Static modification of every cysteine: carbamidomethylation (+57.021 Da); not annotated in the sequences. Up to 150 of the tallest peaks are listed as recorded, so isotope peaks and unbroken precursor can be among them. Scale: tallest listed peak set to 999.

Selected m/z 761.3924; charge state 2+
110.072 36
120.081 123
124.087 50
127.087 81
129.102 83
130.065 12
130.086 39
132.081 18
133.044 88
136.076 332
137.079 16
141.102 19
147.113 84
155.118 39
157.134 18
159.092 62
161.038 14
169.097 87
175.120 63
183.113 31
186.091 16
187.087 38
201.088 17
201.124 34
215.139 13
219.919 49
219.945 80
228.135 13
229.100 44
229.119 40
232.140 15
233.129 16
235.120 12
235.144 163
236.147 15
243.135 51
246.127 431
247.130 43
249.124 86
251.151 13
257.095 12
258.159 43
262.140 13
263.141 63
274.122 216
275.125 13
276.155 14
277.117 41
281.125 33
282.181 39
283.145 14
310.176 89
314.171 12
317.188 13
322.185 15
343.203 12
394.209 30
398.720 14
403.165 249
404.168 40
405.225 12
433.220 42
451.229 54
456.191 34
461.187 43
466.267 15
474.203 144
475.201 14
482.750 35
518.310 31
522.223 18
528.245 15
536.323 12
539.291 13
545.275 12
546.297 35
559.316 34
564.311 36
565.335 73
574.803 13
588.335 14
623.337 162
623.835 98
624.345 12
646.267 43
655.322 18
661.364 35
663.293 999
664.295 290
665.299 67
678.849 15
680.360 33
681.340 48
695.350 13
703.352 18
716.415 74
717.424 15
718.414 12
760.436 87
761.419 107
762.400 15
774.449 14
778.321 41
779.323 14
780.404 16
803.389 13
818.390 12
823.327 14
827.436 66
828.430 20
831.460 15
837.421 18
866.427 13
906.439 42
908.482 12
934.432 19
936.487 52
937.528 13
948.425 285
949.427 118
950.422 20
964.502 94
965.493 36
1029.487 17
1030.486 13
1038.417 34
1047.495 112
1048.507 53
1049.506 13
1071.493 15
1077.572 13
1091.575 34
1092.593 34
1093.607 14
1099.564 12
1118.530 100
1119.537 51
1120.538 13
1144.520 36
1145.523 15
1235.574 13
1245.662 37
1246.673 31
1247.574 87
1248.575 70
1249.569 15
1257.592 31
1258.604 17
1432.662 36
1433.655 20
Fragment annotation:
136.08	Y immonium
623.34	y11^2
120.08	F immonium
623.84	y11^2 isotope
964.50	y8
310.18	y2
249.12	a2
147.11	y1
129.10	y1-18
565.34	y5
827.44	y7
681.34	internal-PALHFD
277.12	b2
130.09	y1-17
282.18	internal-PAL
1245.66	y11
110.07	H immonium
482.75	y8^2
680.36	y6
1246.67	y11 isotope
137.08	Y immonium isotope
466.27	y4
678.85	y12-18^2
539.29	y9^2
574.80	y10^2
1077.57	y9
695.35	b6
Assignment: FEPALHFDVGVYK [0.99]
PTMs: none
Calculated monoisotopic mass: 1520.7664 Da
Precursor error: +2.5 ppm
Cleavages seen: 10 of 12
Protein: Protein Obscurin (Obsc, A8DYP0)
Protein's organism: Drosophila melanogaster
Observed mass: 1520.770 Da
Probable second peptide in the scan: YVIDYYDGGLVDK (2+, m/z 760.37): y2 262.14, b2 263.14, y6 588.34, y8 866.43, y9 1029.49, y10 1144.52, b11 1258.60

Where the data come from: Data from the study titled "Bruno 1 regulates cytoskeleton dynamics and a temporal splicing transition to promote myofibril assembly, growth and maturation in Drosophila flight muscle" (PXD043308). Sample origin: Drosophila melanogaster. Conditions of this sample: material: flight muscle. The proteins were cleaved with trypsin. Instrument and fragmentation method: Q Exactive HF, HCD.